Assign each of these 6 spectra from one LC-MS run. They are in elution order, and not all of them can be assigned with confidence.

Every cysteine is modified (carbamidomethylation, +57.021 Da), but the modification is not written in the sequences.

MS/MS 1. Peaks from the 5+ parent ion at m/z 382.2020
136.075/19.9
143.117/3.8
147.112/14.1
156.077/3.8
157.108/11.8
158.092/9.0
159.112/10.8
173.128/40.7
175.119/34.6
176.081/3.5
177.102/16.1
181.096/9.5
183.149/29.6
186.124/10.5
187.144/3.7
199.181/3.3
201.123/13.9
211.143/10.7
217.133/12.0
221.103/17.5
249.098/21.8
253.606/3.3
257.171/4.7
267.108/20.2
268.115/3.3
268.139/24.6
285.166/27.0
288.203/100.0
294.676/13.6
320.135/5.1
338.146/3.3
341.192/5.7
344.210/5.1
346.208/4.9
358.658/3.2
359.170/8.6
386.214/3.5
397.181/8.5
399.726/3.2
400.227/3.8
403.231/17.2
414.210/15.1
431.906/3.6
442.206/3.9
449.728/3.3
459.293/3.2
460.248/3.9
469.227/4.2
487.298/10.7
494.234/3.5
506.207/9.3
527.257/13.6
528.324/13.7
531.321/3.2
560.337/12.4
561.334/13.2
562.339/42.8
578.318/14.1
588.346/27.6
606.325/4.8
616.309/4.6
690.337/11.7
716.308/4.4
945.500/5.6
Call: RQEAEHPIEEVGKDLR via the M+1 peak
Est. probability: 99%
Other candidates: nothing close
Mods: none; Formula: C80H132N26O28; Bonds covered: 10 of 15; Observed mass: 1905.974 Da (M+1 peak)
Peak annotations: y1-H2O 157.108, y1-NH3 158.092, y1 175.119, a2 257.171, b2-NH3 268.139, b2 285.166, y2 288.203, y5^2 294.676, AEH-H2O internal 320.135, AEH internal 338.146, y6^2 344.210, a3 386.214, b3-NH3 397.181, y7-H2O^2 399.726, y7-H2O^2 M+1 400.227, y3 403.231, b3 414.210, PIEE internal 469.227, y4 531.321, y10^2 578.318, y5 588.346, y8 945.500

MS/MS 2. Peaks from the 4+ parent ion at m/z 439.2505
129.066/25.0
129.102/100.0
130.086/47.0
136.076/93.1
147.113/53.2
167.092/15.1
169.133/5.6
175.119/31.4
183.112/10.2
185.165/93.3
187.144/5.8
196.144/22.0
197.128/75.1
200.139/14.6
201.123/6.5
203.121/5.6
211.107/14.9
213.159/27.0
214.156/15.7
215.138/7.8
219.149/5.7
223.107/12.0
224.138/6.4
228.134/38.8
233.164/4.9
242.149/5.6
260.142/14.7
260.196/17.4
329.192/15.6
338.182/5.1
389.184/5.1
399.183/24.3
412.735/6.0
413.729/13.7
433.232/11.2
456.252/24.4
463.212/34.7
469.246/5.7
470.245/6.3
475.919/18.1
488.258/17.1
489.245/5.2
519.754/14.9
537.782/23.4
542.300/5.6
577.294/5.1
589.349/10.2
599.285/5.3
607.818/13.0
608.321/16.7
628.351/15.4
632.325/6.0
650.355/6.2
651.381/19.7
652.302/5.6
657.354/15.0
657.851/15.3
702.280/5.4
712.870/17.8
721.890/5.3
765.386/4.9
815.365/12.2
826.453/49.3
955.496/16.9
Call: VLVQVMKEPTGNKGPR via the M+1 peak
Est. probability: 99%
Other candidates: nothing close
Mods: none; Formula: C76H133N23O22S; Bonds covered: 9 of 15; Observed mass: 1752.973 Da (M+1 peak)
Peak annotations: y1 175.119, a2 185.165, b2 213.159, y3 329.192, MKE internal 389.184, y8^2 413.729, y9-H2O^2 469.246, y10^2 542.300, y11^2 607.818, y11^2 M+1 608.321, y6 628.351, y12^2 657.354, y12^2 M+1 657.851, y13-NH3^2 712.870, y8 826.453, y9 955.496

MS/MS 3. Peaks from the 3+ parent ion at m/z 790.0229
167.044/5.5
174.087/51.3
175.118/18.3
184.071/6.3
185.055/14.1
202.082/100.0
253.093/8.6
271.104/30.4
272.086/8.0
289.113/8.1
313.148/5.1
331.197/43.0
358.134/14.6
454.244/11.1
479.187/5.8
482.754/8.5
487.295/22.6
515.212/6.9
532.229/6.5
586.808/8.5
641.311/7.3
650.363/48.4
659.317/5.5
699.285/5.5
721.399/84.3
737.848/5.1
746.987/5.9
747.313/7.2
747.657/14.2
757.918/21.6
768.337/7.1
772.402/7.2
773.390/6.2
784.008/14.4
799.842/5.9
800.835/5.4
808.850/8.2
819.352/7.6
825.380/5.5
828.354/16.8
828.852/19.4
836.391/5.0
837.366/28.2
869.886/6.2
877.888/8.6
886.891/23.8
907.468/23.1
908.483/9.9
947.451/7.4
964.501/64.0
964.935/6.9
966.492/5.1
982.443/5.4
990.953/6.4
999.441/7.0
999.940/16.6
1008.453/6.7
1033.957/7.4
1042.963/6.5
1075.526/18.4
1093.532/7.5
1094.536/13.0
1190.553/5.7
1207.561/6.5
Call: NSSSAVVGPSN[Deamidated]CNEGWAYRPSK
Est. probability: 50%
Other candidates: NSSSAVVGPSNCN[Deamidated]EGWAYRPSK (prob. 35%); NSSSAVVGPSNCNEGWAYRPSK via the M+1 peak (prob. 5%)
Deamidation and a 13C precursor both add about 1 Da.
Observed mass: 2367.047 Da
Peak annotations, taking the likeliest candidate: a2 174.087, b2-H2O 184.071, b2-NH3 185.055, b2 202.082, b3-H2O 271.104, b3-NH3 272.086, b3 289.113, y3 331.197, b4-H2O 358.134, y7^2 454.244, y8^2 482.754, y4 487.295, y5 650.363, y6 721.399, precursor-H2O^3 784.008, y7 907.468, y8 964.501, y9-H2O 1075.526, y9 1093.532, y10-NH3 1190.553

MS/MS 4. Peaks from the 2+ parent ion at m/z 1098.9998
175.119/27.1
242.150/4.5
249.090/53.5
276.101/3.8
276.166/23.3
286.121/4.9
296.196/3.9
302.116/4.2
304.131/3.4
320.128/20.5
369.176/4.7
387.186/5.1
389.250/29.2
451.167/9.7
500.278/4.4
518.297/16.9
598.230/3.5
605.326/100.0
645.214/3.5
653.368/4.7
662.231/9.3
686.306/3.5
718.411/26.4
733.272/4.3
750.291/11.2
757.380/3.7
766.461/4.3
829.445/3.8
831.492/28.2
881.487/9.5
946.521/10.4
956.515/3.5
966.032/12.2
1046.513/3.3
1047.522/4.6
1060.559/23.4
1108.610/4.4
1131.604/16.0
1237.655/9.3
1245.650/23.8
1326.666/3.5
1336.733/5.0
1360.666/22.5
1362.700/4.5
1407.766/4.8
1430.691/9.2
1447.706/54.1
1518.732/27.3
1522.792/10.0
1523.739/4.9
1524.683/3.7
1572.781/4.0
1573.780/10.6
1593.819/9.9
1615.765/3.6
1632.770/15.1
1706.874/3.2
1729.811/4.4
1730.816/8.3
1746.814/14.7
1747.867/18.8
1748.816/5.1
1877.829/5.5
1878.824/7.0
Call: not identified
Observed mass: 2195.985 Da

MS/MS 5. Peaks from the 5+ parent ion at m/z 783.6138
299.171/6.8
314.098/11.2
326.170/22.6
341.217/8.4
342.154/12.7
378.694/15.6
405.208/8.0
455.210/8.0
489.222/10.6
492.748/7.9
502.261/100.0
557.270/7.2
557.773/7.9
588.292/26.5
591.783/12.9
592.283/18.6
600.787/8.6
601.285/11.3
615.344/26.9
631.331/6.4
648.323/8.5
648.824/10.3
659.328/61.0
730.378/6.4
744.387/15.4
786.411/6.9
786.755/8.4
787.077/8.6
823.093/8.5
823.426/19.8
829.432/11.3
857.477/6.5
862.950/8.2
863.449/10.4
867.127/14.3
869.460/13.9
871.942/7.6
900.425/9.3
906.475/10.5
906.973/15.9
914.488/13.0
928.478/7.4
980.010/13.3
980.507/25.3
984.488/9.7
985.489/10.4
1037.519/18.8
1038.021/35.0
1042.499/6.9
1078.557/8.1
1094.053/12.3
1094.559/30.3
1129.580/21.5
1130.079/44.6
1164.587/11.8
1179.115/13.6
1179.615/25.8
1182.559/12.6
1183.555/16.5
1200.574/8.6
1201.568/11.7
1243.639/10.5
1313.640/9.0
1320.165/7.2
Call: FGHFVAPLDESLIQVALDFSGRPHLSYGLEIPTER via the M+3 peak
Est. probability: 90%
Other candidates: FGHFVAPLDESLIQ[Deamidated]VALDFSGRPHLSYGLEIPTER via the M+2 peak (prob. 10%)
Deamidation and a 13C precursor both add about 1 Da.
Mods: none; Formula: C180H272N46O52; Bonds covered: 24 of 34; Observed mass: 3913.033 Da (M+3 peak)
Peak annotations, taking the likeliest candidate: y5-H2O^2 299.171, PLD internal 326.170, IQV internal 341.217, b3 342.154, b7^2 378.694, y3 405.208, PLDE internal 455.210, b4 489.222, b9^2 492.748, y4 502.261, b10^2 557.270, b10^2 M+1 557.773, b5 588.292, b11-H2O^2 591.783, b11-H2O^2 M+1 592.283, b11^2 600.787, b11^2 M+1 601.285, y5 615.344, a6 631.331, b12-H2O^2 648.323, b12-H2O^2 M+1 648.824, b6 659.328, y6 744.387, y21^3 786.411, y7 857.477, b16^2 862.950, b16^2 M+1 863.449, b8 869.460, y16^2 906.475, y16^2 M+1 906.973, y8 914.488, y17^2 980.010, y17^2 M+1 980.507, b9 984.488, b9 M+1 985.489, y18^2 1037.519, y18^2 M+1 1038.021, b20^2 1094.053, b20^2 M+1 1094.559, y20^2 1129.580, y20^2 M+1 1130.079, y10 1164.587, y21^2 1179.115, y21^2 M+1 1179.615, b11-H2O 1182.559, b11-H2O M+1 1183.555, b11 1200.574, b11 M+1 1201.568, b12 1313.640

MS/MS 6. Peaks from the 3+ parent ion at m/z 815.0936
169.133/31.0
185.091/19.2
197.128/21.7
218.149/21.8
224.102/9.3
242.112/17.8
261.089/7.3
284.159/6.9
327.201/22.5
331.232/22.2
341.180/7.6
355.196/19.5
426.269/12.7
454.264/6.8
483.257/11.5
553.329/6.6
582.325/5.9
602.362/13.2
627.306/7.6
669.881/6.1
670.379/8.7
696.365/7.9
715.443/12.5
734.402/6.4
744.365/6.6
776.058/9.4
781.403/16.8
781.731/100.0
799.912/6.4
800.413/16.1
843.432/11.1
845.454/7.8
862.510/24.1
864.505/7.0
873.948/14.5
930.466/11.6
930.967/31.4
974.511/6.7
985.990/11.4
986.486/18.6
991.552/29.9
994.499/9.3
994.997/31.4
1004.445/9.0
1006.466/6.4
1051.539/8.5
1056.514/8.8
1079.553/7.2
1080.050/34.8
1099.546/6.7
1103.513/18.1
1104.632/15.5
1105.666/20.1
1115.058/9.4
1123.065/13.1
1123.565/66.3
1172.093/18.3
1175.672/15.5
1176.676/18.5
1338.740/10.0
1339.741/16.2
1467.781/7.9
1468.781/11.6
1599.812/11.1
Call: VPSGLQNFMEYALEFLRDLAK via the M+2 peak
Est. probability: 99%
Other candidates: nothing close
Mods: none; Formula: C112H173N27O32S; Bonds covered: 17 of 20; Observed mass: 2442.259 Da (M+2 peak)
Peak annotations: a2 169.133, b2 197.128, y2 218.149, PSG-H2O internal 224.102, PSG internal 242.112, b3 284.159, y3 331.232, b4 341.180, PSGL internal 355.196, a5 426.269, b5 454.264, PSGLQ internal 483.257, b6 582.325, y5 602.362, b7 696.365, y6 715.443, y13^2 799.912, y13^2 M+1 800.413, b8 843.432, y7 862.510, y15^2 930.466, y15^2 M+1 930.967, y16-NH3^2 985.990, y16-NH3^2 M+1 986.486, y8 991.552, y16^2 994.499, y16^2 M+1 994.997, y18^2 1079.553, y18^2 M+1 1080.050, b10 1103.513, y9 1104.632, y19^2 1123.065, y19^2 M+1 1123.565, y10 1175.672, y10 M+1 1176.676, y11 1338.740, y11 M+1 1339.741, y12 1467.781, y12 M+1 1468.781

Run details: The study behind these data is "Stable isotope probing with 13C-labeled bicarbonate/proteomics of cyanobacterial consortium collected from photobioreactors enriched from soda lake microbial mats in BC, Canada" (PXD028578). Cell pellets lysed in SDT buffer with bead beating and heating; FASP tryptic digestion; nanoLC on 50 cm PepMap C18 column, 260 min gradient, Q Exactive Plus Orbitrap; 13C/12C of peptides by Calis-p. Proteins were digested with trypsin. The method of fragmentation was HCD.